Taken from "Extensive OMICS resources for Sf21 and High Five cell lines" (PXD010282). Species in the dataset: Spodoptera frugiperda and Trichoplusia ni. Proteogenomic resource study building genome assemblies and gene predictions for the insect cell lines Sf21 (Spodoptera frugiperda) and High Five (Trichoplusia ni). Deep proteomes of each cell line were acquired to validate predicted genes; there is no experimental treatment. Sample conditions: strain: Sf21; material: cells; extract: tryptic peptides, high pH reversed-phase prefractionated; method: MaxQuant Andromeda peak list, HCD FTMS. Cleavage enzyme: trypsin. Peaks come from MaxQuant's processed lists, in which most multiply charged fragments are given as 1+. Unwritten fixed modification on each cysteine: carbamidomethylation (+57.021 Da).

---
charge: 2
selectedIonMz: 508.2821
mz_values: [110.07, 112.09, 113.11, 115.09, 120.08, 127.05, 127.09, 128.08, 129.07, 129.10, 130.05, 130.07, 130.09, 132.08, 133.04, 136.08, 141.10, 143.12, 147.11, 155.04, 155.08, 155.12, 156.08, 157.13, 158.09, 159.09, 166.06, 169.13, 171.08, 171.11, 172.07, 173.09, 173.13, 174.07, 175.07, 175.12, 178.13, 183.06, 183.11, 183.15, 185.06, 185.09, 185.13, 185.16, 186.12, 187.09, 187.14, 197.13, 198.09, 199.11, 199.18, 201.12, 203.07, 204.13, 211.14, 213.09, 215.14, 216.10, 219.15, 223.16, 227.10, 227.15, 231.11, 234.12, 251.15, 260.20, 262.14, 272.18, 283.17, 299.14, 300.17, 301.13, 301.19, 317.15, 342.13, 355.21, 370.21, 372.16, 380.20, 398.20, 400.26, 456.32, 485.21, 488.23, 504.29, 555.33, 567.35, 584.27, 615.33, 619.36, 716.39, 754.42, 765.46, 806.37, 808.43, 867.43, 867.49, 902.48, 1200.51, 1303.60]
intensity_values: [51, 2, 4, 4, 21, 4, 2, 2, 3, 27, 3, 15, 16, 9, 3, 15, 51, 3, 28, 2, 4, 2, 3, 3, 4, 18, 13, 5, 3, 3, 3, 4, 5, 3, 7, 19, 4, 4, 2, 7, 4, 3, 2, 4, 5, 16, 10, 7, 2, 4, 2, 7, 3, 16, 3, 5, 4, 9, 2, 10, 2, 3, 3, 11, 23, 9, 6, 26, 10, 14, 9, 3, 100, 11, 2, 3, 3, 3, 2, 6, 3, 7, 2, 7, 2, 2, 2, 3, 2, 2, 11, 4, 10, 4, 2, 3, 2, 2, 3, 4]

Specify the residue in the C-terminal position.
It is lysine (K).

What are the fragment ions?
y_3 301.19; y_1 147.11; y_1-H2O 129.10; a_2 272.18; imm. W 159.09; y_1-NH3 130.09; y_2 204.13; int TNT-H2O 299.14; y_7 716.39; int TNT 317.15; b_2 300.17; y_2-H2O 186.12; y_4 400.26; y_8 902.48

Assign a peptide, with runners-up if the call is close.
1. LWTNTVPGK - 0.99

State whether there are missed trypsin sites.
None present.

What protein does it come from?
Myosin-VIIa isoform X1 (LOC118273718, A0A9R0ENE9, Spodoptera frugiperda), residues 1950 to 1958 (other genes whose proteins hold it: 3).